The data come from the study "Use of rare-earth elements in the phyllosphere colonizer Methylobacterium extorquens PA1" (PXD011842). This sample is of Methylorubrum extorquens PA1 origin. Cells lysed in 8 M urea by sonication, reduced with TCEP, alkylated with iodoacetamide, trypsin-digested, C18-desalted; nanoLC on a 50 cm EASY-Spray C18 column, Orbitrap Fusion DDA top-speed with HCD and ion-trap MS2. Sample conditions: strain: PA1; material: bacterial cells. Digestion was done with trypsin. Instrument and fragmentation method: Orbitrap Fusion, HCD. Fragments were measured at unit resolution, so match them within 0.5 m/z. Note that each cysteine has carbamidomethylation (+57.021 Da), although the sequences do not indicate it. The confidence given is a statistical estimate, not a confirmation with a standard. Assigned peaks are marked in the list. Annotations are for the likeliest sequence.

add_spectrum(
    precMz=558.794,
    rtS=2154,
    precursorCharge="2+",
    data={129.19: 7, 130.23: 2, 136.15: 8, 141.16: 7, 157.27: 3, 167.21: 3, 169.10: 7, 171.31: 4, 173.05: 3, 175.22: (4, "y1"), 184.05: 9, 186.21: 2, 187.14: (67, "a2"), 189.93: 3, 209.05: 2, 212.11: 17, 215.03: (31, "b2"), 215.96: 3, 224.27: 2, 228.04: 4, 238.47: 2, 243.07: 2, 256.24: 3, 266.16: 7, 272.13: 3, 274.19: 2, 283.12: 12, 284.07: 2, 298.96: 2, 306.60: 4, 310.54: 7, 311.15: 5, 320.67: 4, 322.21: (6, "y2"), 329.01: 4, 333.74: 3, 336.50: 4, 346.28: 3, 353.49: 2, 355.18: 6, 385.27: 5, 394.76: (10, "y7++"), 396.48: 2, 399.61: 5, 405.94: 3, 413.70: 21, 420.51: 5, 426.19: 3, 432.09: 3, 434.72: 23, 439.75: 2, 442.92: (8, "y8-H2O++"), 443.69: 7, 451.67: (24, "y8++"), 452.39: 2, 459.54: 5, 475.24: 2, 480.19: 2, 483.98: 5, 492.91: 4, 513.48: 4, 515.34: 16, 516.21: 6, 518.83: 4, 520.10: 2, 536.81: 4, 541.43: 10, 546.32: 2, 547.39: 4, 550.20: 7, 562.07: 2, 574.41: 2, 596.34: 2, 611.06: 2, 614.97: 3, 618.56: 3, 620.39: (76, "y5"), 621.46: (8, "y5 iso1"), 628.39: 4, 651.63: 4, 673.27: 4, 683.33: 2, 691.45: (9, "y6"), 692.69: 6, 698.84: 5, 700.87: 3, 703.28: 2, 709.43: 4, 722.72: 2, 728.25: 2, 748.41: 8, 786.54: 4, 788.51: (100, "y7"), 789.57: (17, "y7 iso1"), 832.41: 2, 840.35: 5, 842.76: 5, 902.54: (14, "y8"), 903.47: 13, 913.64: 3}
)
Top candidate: TLNPAPNSFR (0.99)
Chemical formula: C49H77N15O15; Monoisotopic mass: 1115.5724 Da; Share of listed intensity explained: 47%; Bond coverage: 6 of 9